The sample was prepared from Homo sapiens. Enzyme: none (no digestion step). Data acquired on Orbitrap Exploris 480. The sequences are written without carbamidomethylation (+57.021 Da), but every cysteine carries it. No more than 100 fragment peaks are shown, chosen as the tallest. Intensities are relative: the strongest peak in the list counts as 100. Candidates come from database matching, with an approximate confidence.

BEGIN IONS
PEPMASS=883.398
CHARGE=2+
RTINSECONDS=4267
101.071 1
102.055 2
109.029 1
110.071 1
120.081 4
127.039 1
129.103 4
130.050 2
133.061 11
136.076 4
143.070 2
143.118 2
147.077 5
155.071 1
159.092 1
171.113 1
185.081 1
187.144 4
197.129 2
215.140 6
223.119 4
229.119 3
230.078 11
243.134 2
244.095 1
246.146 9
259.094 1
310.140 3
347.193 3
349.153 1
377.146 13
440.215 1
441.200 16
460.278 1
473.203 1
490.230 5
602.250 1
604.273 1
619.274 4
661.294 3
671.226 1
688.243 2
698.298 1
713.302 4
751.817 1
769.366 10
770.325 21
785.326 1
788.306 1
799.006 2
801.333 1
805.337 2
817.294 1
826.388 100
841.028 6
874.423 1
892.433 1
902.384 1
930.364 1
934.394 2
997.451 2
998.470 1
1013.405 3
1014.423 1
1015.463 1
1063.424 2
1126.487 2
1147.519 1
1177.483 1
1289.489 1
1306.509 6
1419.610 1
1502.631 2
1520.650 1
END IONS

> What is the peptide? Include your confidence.
DNFLEGEEENELTLN (prob. 0.99)

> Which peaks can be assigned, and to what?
[(133.06, "y1"), (246.15, "y2"), (347.19, "y3"), (460.28, "y4"), (1147.52, "y10"), (230.08, "b2"), (377.15, "b3"), (490.23, "b4"), (619.27, "b5"), (805.34, "b7"), (1063.42, "b9"), (1306.51, "b11"), (1520.65, "b13"), (229.12, "y2-NH3"), (473.20, "b4-NH3"), (602.25, "b5-NH3"), (788.31, "b7-NH3"), (1289.49, "b11-NH3"), (1502.63, "b13-H2O"), (349.15, "a3"), (102.06, "imm E"), (120.08, "imm F")]

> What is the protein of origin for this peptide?
Secretogranin-1 (CHGB, P05060), residues 544 to 558.

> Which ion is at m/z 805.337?
The peak at m/z 805.337 is assigned to b7, which represents the first 7 residues (DNFLEGE), charge 1+.